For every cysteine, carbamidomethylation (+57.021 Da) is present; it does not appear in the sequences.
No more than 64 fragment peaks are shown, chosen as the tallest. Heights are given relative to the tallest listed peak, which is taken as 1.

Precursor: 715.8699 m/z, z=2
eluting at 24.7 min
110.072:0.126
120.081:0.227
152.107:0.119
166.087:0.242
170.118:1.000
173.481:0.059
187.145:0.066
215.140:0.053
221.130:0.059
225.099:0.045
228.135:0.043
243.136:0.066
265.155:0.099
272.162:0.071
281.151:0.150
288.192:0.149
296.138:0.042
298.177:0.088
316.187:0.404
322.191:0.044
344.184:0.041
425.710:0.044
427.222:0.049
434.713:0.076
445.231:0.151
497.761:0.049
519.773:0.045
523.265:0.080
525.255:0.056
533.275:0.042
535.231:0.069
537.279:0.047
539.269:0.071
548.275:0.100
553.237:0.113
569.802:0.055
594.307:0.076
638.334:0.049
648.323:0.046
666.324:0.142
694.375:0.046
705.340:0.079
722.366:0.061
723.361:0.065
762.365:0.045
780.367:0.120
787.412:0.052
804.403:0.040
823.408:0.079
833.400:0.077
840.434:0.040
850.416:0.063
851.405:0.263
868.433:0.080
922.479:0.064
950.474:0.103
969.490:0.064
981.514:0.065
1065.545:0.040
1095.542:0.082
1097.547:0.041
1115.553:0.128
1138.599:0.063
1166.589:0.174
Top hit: TK[hydroxyisobutyryl]EQASHLGGAVF [fairly confident]
Mods: hydroxyisobutyrylation on K2
Elemental formula: C63H99N17O21
Monoisotopic mass: 1429.7201 Da
Precursor error: +3.6 ppm
Share of listed intensity explained: 42%
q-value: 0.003
Protein: Beta-synuclein (Sncb, Q91ZZ3)
Residues: 58-70
Species: Mus musculus
Termini: one end was not made by the enzyme
Peak identities:
166.087 y1 +F
265.155 y2 +V
787.412 y8
1115.553 y11 +EQA
316.187 b2 +TK[hydroxyisobutyryl]
445.231 b3 +E
434.713 b7(2+)
981.514 b8 +L
519.773 b9(2+) +G
1095.542 b10 +G
548.275 b10(2+)
1166.589 b11 +A
840.434 y9-H2O
969.490 y10-NH3
1097.547 y11-H2O
298.177 b2-H2O
427.222 b3-H2O
850.416 b7-H2O
425.710 b7-H2O(2+)
539.269 b10-H2O(2+)
288.192 a2
225.099 SH internal
228.135 LGG internal
296.138 ASH internal
344.184 K[hydroxyisobutyryl]E internal
110.072 immonium H
120.081 immonium F

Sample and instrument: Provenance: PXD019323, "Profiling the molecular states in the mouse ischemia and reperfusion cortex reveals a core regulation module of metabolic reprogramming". The sample was taken from Mus musculus. Protein cleavage by trypsin. The fragmentation method was HCD, and the measurements were made on Q Exactive Plus.